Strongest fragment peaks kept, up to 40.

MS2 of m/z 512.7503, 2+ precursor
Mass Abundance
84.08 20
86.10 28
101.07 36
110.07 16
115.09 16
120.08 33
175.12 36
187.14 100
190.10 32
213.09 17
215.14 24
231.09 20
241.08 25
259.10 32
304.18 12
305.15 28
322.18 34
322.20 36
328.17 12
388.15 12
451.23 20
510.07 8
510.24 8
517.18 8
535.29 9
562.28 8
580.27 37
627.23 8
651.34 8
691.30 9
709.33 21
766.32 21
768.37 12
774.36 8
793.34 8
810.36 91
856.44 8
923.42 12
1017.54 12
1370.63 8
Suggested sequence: TLTEEEFR (near certain)
Modified residues: none
Formula: C44H69N11O17
Monoisotopic mass: 1023.4873 Da
Mass error: -1.2 ppm
Matched intensity: 46%
Backbone bonds with an ion: 5 of 7
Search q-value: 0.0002
Source protein: Uncharacterized protein YqhL (yqhL, P54510)
Residues: 30-37
Protein's organism: Bacillus subtilis
Neutral mass: 1023.486 Da
Assignments: L/I immonium (86.10), F immonium (120.08), y1 (175.12), a2 (187.14), b2 (215.14), y3 (451.23), y4 (580.27), y5-H2O (691.30), y5 (709.33), y6-NH3 (793.34), y6 (810.36)

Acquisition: In terms of species, the sample is from Bacillus subtilis. The sample: extract: phosphopeptide enrichment. For digestion, trypsin was used. Acquired on TripleTOF 5600.